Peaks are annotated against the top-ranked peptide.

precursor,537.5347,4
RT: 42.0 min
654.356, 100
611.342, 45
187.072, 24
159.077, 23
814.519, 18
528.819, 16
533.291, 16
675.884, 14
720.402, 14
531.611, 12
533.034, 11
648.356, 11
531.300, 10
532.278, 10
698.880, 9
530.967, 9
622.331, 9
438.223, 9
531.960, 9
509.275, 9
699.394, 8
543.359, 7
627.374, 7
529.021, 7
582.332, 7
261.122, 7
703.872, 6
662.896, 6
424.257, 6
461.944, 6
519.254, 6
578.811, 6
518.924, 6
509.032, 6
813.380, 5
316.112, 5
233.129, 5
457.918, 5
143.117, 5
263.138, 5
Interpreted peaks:
mz,ion
438.223,y7 2+
578.811,y10 2+
622.331,y11 2+
457.918,y12 3+
582.332,y15 3+
611.342,y16 3+
654.356,y17 3+
187.072,b2
316.112,b3
159.077,a2
533.034,precursor-H2O 4+
Peptide call: DAESFLLKSPIAPC[Carbamidomethyl]SLDKR
ID confidence: 0.90
PTMs: carbamidomethylation on C14; Formula: C94H155N25O30S; Precursor error: +0.2 ppm; Bond coverage: 7 of 18; Observed mass: 2146.110 Da; Residues the ladder does not order: D1-A2, F5-L7, P10-A12, P13-R19

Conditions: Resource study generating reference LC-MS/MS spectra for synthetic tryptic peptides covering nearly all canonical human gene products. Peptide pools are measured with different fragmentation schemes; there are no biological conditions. Sample conditions: run type: standard. Which fragmentation method? HCD. Origin: chemical peptide synthesis.